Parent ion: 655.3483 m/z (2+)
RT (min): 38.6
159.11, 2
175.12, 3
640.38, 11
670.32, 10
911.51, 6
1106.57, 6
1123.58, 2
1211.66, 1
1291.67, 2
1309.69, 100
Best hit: SVPDRDPASPLR
Chance of being right: 90%
Modifications: none
Error: +2.6 ppm
Matched intensity: 98%
Backbone bonds with an ion: 4 of 11
Species: Homo sapiens
Observed mass: 1308.682 Da
Fragment ions:
159.11 a2
175.12 y1
640.38 y6
670.32 b6
911.51 y8
1106.57 y10-NH3
1123.58 y10
1309.69 precursor

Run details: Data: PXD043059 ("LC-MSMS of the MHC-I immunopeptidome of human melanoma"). Sample organism: Homo sapiens. The sample: extract: MHC class I immunoprecipitated peptides. The peptides were analyzed without enzymatic digestion. Data were collected on orbitrap.